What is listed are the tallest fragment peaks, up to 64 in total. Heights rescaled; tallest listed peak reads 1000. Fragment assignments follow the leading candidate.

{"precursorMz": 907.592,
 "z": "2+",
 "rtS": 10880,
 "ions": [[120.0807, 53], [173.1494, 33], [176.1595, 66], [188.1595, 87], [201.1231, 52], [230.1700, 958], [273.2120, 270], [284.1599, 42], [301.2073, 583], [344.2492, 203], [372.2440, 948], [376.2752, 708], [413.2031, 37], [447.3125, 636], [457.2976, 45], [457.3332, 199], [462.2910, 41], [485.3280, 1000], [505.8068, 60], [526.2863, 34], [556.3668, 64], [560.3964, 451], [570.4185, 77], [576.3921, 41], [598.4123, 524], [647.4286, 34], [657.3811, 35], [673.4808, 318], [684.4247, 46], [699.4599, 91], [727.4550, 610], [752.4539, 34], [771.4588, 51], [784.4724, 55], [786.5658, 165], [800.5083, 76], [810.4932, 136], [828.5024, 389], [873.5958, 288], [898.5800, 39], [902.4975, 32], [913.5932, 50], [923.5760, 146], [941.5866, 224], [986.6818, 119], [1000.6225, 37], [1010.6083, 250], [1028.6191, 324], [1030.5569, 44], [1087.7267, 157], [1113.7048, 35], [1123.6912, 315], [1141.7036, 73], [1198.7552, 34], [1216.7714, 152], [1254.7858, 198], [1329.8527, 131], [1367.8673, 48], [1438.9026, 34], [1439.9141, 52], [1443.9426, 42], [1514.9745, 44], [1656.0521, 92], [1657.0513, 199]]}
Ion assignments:
| m/z | ion |
|---|---|
| 201.12 | internal LS |
| 230.17 | tag ion |
| 273.21 | a1+ |
| 301.21 | b1+ |
| 344.25 | a2+ |
| 372.24 | b2+ |
| 376.28 | y1+ |
| 447.31 | y2+ |
| 457.33 | a3+ |
| 485.33 | b3+ |
| 560.40 | y3+ |
| 570.42 | a4+ |
| 598.41 | b4+ |
| 673.48 | y4+ |
| 699.46 | a5+ |
| 727.46 | b5+ |
| 786.57 | y5+ |
| 800.51 | a6+ |
| 810.49 | b6-H2O+ |
| 828.50 | b6+ |
| 873.60 | y6+ |
| 898.58 | prec-H2O++ |
| 913.59 | a7+ |
| 923.58 | b7-H2O+ |
| 941.59 | b7+ |
| 986.68 | y7+ |
| 1000.62 | a8+ |
| 1010.61 | b8-H2O+ |
| 1028.62 | b8+ |
| 1087.73 | y8+ |
| 1113.70 | a9+ |
| 1123.69 | b9-H2O+ |
| 1141.70 | b9+ |
| 1198.76 | y9-H2O+ |
| 1216.77 | y9+ |
| 1254.79 | b10+ |
| 1329.85 | y10+ |
| 1367.87 | b11+ |
| 1438.90 | b12+ |
| 1439.91 | b12+ iso1 |
Suggested sequence: [TMT6plex]-AALLETLSLLLAK[TMT6plex]
Estimated confidence: 99%
Mods: a TMT 6/10/11-plex tag on the N-terminus and a TMT 6/10/11-plex tag on K13
Formula: C79[13C]8H154N16[15N]2O22
Monoisotopic mass: 1813.1694 Da
Intensity explained: 89%
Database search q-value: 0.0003
Measured neutral mass: 1813.169 Da
Stretches of unproven order: none

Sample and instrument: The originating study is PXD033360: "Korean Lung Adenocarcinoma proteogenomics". Species of origin: Homo sapiens. Experimental condition: material: lung tissue; clinical group: never-smoker lung adenocarcinoma without EGFR or ALK alteration; extract: tryptic peptides, high-pH reversed-phase fraction, global proteome; fraction: 23. Cleaved with trypsin. The instrument was Q Exactive, and the fragmentation method was HCD.